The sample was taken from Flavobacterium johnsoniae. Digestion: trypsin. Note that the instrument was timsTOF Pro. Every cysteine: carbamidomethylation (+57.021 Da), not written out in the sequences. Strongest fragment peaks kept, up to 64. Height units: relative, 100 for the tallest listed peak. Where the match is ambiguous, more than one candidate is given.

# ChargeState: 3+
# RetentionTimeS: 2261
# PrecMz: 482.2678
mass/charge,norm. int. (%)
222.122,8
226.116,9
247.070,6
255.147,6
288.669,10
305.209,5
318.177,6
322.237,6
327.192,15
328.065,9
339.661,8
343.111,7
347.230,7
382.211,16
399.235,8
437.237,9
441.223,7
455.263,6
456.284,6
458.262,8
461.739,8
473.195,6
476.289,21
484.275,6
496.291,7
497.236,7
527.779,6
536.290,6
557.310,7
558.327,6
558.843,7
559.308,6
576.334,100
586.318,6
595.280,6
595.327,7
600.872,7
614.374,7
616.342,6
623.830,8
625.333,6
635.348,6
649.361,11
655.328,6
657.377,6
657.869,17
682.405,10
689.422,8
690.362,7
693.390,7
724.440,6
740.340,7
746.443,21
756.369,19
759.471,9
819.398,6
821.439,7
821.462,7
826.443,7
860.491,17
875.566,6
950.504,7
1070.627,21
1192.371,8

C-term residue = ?
That is lysine (K).

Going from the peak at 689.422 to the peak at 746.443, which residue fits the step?
It works out to 57.021, which fits glycine (G) (residue mass 57.021).

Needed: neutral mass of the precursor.
The calculation (m/z − 1.00728) × 3 returns 1443.782 Da.

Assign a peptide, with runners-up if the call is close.
MDKPINGITQISK
Confidence: 0.99

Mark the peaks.
b2 247.070 | y5++ 288.669 | y3 347.230 | PING internal 382.211 | ITQI internal 456.284 | y4-NH3 458.262 | y5-H2O 558.327 | y5-NH3 559.308 | y5 576.334 | y12++ 657.377 | y6 689.422 | y7 746.443 | b7 756.369 | y8 860.491 | y10 1070.627

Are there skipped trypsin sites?
No missed cleavages.